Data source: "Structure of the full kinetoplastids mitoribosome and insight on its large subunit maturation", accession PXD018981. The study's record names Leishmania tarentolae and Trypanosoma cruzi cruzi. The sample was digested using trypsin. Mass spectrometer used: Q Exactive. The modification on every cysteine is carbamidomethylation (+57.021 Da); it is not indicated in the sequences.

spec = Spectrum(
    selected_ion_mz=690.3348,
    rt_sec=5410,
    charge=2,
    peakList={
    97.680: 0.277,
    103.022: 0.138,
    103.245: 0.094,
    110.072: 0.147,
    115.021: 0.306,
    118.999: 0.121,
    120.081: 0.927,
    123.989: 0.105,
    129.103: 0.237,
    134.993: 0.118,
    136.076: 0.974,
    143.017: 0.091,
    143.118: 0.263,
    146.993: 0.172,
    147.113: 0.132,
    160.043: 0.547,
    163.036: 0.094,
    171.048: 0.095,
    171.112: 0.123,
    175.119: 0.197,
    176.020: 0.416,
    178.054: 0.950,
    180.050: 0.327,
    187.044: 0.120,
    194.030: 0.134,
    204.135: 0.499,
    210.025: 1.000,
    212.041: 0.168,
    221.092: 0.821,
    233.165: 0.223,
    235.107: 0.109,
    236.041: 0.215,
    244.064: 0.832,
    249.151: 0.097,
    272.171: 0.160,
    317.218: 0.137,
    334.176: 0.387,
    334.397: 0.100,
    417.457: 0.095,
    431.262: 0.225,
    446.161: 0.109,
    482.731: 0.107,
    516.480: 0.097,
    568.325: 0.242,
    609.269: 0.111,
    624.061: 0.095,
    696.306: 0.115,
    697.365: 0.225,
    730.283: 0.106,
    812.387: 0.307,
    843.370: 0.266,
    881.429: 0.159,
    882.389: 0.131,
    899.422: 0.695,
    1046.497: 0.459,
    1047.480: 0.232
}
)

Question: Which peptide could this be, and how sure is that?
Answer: YGIFSN[+0.9840]EHNIGK (prob. 0.99)

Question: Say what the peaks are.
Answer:
  110.072 imm H
  120.081 imm F
  129.103 y1-18
  136.076 imm Y
  143.118 int GI-28
  147.113 y1
  171.112 int GI
  204.135 y2
  221.092 b2
  235.107 int FS
  317.218 y3
  334.176 b3
  431.262 y4
  568.325 y5
  697.365 y6
  812.387 y7
  882.389 y8-17
  899.422 y8
  1046.497 y9

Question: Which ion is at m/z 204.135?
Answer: That peak, m/z 204.135, is y2: the last 2 residues (GK), charge 1+.

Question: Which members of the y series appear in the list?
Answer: y1, y2, y3, y4, y5, y6, y7, y8 and y9.